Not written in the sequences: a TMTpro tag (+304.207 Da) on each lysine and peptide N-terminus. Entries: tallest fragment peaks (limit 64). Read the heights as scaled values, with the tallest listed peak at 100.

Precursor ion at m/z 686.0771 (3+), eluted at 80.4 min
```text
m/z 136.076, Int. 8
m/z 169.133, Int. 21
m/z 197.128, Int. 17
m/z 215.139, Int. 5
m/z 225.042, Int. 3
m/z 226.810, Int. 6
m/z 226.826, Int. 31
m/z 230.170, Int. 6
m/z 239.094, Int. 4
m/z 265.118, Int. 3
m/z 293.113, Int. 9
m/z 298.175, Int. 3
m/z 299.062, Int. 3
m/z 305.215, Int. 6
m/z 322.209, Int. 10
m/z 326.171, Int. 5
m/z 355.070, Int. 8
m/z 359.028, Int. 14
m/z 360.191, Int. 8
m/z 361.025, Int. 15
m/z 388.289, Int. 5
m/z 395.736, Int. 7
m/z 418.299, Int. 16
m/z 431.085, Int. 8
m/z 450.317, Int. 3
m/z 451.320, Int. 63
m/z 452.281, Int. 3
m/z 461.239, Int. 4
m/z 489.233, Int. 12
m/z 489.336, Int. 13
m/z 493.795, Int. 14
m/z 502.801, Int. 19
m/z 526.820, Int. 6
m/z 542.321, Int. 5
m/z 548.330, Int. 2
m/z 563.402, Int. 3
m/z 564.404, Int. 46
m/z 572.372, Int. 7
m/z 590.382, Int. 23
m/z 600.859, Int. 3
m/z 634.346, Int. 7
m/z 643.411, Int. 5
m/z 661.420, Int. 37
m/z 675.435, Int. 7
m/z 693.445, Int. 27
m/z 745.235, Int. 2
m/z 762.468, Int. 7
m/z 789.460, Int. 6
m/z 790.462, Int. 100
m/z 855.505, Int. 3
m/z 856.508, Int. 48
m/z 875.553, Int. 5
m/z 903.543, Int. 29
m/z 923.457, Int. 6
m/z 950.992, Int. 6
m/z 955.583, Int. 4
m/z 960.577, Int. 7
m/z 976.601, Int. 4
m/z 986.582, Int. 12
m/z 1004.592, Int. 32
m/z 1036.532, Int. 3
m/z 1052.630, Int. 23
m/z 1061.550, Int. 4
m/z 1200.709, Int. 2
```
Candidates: {"IATAEITPVYEIK": "99%"}
Matched intensity: 73%
Bonds covered: 12 of 12
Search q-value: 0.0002
Observed mass: 2055.209 Da
Order taken from the database: none
Peak labels: 136.076 imm. Y; 169.133 internal-PV-CO; 197.128 internal-PV; 215.139 internal-IT; 265.118 internal-YE-CO; 293.113 internal-YE; 298.175 internal-TPV; 305.215 cleaved tag; 360.191 internal-PVY; 418.299 b1; 451.320 y1; 461.239 internal-TPVY; 489.233 internal-PVYE; 489.336 b2; 526.820 y6^2+; 564.404 y2; 572.372 b3-H2O; 590.382 b3; 643.411 b4-H2O; 661.420 b4; 675.435 y3-H2O; 693.445 y3; 762.468 a5; 790.462 b5; 856.508 y4; 875.553 a6; 903.543 b6; 955.583 y5; 976.601 a7; 986.582 b7-H2O; 1004.592 b7; 1052.630 y6; 1200.709 b9

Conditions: The digesting enzyme was trypsin. Instrument for these spectra: Orbitrap Fusion Lumos.